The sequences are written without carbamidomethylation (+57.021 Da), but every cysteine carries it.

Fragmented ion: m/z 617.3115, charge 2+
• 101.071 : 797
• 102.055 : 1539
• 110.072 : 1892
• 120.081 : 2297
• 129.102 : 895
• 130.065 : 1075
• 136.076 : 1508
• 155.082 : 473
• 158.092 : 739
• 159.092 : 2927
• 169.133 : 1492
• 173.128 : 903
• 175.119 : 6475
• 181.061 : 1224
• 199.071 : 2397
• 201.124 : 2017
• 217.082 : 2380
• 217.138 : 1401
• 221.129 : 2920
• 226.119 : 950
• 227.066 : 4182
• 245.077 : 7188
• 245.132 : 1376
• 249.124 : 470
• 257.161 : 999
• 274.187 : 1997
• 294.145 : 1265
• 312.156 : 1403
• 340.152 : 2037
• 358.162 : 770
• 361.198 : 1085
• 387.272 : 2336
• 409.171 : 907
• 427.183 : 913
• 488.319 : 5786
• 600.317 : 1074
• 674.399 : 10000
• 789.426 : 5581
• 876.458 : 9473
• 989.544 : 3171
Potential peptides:
* EDLSDWTLVR (firm, 99%)
Mass error: +3.8 ppm; Explained intensity: 73%; Precursor neutral mass: 1232.608 Da; Order taken from the database: E1-D2
Matched peaks: 102.055: a1 | 158.092: y1-NH3 | 159.092: imm(W) | 173.128: int. LS-CO | 175.119: y1 | 201.124: int. LS | 217.082: a2 | 227.066: b2-H2O | 245.077: b2 | 257.161: y2-NH3 | 274.187: y2 | 340.152: b3-H2O | 358.162: b3 | 387.272: y3 | 427.183: b4-H2O | 488.319: y4 | 674.399: y5 | 789.426: y6 | 876.458: y7 | 989.544: y8

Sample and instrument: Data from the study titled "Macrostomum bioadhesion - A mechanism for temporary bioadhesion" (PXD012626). The sample derives from Macrostomum lignano. Sample details: strain: DV1; material: tail tissue; extract: deglycosylated. Enzyme: trypsin. Mass spectrometer Q Exactive, fragmentation HCD.